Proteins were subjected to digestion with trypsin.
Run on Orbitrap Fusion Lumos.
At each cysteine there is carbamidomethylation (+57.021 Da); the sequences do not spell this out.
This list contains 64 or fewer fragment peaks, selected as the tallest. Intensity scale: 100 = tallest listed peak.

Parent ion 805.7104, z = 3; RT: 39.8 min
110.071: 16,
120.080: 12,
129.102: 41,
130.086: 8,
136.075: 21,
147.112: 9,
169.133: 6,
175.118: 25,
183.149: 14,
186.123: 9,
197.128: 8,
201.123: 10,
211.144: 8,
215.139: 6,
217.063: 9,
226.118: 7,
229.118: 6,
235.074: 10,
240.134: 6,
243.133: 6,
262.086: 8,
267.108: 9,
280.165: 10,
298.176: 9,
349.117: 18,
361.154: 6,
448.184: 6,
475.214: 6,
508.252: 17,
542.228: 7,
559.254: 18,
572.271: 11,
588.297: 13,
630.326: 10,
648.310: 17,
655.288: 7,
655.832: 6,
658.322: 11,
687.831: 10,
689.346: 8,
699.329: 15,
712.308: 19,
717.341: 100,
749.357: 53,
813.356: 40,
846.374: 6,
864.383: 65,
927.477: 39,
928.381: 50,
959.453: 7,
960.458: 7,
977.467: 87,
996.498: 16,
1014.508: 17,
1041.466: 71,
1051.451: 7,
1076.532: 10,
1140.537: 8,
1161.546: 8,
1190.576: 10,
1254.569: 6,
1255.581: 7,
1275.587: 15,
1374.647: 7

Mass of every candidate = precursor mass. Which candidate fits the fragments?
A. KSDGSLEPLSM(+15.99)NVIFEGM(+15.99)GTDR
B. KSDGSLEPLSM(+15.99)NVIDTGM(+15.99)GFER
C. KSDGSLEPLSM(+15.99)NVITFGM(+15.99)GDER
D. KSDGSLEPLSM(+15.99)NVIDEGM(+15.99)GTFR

B.

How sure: confident
Identified fragments: F immonium at 120.080, y1+ at 175.118, PL-CO internal at 183.149, SL internal at 201.123, PL internal at 211.144, LE-CO internal at 215.139, SM(+15.99)-H2O internal at 217.063, y3++ at 226.118, ID internal at 229.118, SM(+15.99) internal at 235.074, LE internal at 243.133, M(+15.99)N internal at 262.086, PLS-H2O internal at 280.165, PLS internal at 298.176, SM(+15.99)N internal at 349.117, M(+15.99)NV internal at 361.154, SM(+15.99)NV internal at 448.184, b5+ at 475.214, y4+ at 508.252, PLSM(+15.99)N internal at 559.254, b11-H2O++ at 572.271, b6+ at 588.297, y6-CH4SO+ at 648.310, y5+ at 655.288, PLSM(+15.99)NV internal at 658.322, b13++ at 687.831, a7+ at 689.346, b7-H2O+ at 699.329, y6+ at 712.308, b7+ at 717.341, y7-CH4SO+ at 749.357, y7+ at 813.356, y8-CH4SO+ at 864.383, b9+ at 927.477, y8+ at 928.381, y9-CH4SO+ at 977.467, b10-H2O+ at 996.498, b10+ at 1014.508, y9+ at 1041.466, y10-CH4SO+ at 1076.532, y10+ at 1140.537, b11+ at 1161.546, y11-CH4SO+ at 1190.576, y11+ at 1254.569, y11+ 13C at 1255.581, b12+ at 1275.587, b13+ at 1374.647